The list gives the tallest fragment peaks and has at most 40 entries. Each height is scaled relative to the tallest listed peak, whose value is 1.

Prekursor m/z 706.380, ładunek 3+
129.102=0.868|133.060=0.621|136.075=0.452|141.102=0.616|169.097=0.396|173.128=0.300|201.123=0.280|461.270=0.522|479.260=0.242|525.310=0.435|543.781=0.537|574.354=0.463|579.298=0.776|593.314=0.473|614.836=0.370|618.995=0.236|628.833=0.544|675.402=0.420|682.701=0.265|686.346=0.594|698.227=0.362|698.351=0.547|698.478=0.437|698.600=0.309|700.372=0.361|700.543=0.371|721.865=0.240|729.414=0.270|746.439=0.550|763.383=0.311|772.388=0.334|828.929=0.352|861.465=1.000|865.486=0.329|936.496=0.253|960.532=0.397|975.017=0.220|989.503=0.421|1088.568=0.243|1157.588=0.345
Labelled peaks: 133.060 -> y1+, 136.075 -> imm Y, 141.102 -> a2+, 169.097 -> b2+, 173.128 -> int SL-CO, 201.123 -> int SL, 461.270 -> y4+, 525.310 -> b5+, 574.354 -> y5+, 579.298 -> b10++, 628.833 -> b11++, 675.402 -> y6+, 682.701 -> y18+++, 686.346 -> b12++, 700.372 -> prec-H2O+++, 721.865 -> b13++, 729.414 -> y7-NH3+, 746.439 -> y7+, 763.383 -> b14-H2O++, 772.388 -> b14++, 828.929 -> b15++, 861.465 -> y8+, 865.486 -> b8+, 936.496 -> b17++, 960.532 -> y9+, 975.017 -> y17++, 1157.588 -> b10+
Proposed peptide: APSLRPKDYEVDATLKSLN (almost certain)
Modified residues: none
Calculated monoisotopic mass: 2116.1164 Da
Matched intensity: 68%
Cleavages seen: 12 of 18
Protein's organism: Homo sapiens
Order not shown by the fragments: S3-R5, P6-D8, Y9-E10, K16-S17

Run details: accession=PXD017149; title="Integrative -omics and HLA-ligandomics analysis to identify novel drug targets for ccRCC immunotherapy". The sample originates from Homo sapiens. Recorded for this sample: material: tumor tissue; clinical group: clear cell renal cell carcinoma; extract: HLA class II peptides (Tü39 and L243 immunoprecipitation). These peptides were analyzed without prior protease digestion. For these measurements the instrument was LTQ Orbitrap and fragmentation was done by HCD.